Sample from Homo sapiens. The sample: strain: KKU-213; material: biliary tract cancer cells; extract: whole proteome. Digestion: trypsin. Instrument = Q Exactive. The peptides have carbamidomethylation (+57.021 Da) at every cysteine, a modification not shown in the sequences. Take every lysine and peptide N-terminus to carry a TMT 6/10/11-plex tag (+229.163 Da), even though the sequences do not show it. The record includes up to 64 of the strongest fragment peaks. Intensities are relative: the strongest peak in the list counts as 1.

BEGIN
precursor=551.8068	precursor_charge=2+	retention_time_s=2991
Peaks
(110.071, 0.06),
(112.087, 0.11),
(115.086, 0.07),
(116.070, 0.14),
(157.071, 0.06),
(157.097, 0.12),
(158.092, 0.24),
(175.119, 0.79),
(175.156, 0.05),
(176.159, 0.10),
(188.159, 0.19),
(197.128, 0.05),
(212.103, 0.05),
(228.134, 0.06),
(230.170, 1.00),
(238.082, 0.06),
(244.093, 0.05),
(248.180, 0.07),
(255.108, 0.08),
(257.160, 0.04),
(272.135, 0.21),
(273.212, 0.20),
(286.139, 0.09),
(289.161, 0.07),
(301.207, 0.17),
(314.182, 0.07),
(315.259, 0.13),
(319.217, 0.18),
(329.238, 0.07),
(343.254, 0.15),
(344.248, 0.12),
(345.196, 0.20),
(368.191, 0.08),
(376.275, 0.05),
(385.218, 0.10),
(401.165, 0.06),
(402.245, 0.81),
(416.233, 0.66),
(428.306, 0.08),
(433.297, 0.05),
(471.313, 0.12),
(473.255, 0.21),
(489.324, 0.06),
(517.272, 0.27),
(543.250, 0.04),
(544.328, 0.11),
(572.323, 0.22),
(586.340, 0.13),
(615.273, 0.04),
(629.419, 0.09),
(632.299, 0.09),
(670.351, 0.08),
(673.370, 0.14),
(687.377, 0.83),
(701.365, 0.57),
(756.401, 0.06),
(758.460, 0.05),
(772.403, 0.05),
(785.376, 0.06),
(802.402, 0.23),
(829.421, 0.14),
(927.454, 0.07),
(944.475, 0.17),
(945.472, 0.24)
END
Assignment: AN[+0.9840]GVEINR - high
Mods: deamidation on N2
Molecular formula: C43[13C]4H80N13[15N]O16
Mass error: +0.8 ppm
Explained intensity: 65%
Bond coverage: 7 of 7
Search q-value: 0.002
Protein's organism: Homo sapiens
Assignments:
m/z 112.09: imm. R-NH3
m/z 157.10: internal-GV
m/z 158.09: y1-NH3
m/z 175.12: y1
m/z 228.13: internal-IN
m/z 230.17: whole tag
m/z 272.14: y2-NH3
m/z 273.21: a1
m/z 286.14: internal-GVE
m/z 289.16: y2
m/z 301.21: b1
m/z 385.22: y3-NH3
m/z 401.17: internal-N[+0.9840]GVE
m/z 402.25: y3
m/z 416.23: b2
m/z 473.26: b3
m/z 544.33: a4
m/z 572.32: b4
m/z 670.35: y6-NH3
m/z 673.37: a5
m/z 687.38: y6
m/z 701.37: b5
m/z 785.38: y7-NH3
m/z 802.40: y7